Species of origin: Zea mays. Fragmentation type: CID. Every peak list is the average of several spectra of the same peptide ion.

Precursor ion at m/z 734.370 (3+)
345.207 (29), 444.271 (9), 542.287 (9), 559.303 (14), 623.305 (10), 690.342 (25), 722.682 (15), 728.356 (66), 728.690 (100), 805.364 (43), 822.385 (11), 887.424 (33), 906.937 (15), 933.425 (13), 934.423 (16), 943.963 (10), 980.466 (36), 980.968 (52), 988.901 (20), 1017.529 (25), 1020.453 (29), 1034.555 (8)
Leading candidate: QLFGLKPSYFSQDMDVPTK (almost certain)
Chemical formula: C101H153N23O30S | Matched intensity: 83% | Bond coverage: 10 of 18
Ions assigned: y3+ at 345.207, y4+ at 444.271, y6+ at 690.342, y7+ at 805.364, y8+ at 933.425, y9+ at 1020.453, y16++ at 906.937, y17++ at 980.466, b5+ at 559.303, b9+ at 1034.555, b5-NH3+ at 542.287, b9-NH3+ at 1017.529, prec-H2O+++ at 728.356, prec-NH3+++ at 728.690, y8+ iso1 at 934.423, y17++ iso1 at 980.968